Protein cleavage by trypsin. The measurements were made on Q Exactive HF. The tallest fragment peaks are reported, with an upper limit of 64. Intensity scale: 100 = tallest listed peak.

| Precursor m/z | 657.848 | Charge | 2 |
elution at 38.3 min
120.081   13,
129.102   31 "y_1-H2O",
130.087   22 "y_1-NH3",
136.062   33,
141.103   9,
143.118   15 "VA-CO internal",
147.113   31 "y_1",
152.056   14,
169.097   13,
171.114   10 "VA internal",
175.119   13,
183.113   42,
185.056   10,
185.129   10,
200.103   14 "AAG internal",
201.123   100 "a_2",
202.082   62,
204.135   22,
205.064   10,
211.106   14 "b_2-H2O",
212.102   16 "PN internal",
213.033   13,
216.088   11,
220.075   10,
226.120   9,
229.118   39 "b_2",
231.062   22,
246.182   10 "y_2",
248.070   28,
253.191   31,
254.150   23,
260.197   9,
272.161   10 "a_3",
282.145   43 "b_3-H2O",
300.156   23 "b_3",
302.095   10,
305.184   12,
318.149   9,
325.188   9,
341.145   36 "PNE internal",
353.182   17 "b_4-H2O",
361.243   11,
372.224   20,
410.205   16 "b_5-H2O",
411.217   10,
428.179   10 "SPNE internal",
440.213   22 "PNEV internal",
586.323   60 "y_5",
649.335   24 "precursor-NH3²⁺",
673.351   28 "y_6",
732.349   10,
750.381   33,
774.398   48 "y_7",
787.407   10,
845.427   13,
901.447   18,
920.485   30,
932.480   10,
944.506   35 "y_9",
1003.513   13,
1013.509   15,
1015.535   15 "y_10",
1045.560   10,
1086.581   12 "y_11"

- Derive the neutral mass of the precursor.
  First m/z − 1.00728, then × 2: 1313.681 Da.

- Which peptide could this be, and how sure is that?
  EVAAGITSPNEVK
Confidence: confident
Alternatives: none close

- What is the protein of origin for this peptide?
  D-lactate dehydrogenase (ldhA, B4ETR2, Proteus mirabilis), residues 319 to 331.